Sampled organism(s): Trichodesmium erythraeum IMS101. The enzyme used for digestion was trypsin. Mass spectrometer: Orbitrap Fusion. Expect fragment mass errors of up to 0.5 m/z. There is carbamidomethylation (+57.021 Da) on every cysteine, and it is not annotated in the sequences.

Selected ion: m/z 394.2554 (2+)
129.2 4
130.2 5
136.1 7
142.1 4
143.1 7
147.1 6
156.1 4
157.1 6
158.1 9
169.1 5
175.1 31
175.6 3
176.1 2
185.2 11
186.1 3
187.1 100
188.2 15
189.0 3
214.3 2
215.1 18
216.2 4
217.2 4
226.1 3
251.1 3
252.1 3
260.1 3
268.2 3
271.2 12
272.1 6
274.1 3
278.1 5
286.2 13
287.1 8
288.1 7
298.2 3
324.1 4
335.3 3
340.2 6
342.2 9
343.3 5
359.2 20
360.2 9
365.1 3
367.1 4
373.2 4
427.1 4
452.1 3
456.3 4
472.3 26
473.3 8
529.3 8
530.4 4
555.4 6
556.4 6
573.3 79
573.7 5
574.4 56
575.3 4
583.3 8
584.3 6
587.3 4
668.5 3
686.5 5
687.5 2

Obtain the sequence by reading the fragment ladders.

For precursor m/z 394.2554 and charge 2+: neutral mass 786.496 Da.

y ions read from the C-terminal end; the starting point is water plus a proton (19.018):
y1 175.1: +156.1 = R
y3 359.2: +184.1 = possibly A + L/I, or P + S (order not shown)
y4 472.3: +113.1 = L/I
y5 573.3: +101.0 = T
y6 686.5: +113.2 = L/I
Beyond the last y ion, up to the whole peptide (MH+): 101.0 = T

That gives TLTL{184.1}R; these steps do not settle the rest. L stands for leucine or isoleucine, which have the same mass.

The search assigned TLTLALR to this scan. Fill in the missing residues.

184.1 = AL (calculated 184.121)
Peptide mass: 786.496 Da (calculated).

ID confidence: 99%
Fragment assignments: 187.1 is a2; 573.3 is y5; 175.1 is y1; 472.3 is y4; 359.2 is y3; 215.1 is b2; 271.2 is y2-NH3; 342.2 is y3-NH3; 158.1 is y1-NH3; 473.3 is y4 iso1; 555.4 is y5-H2O; 157.1 is y1-H2O; 686.5 is y6; 668.5 is y6-H2O; 298.2 is b3-H2O; 687.5 is y6 iso1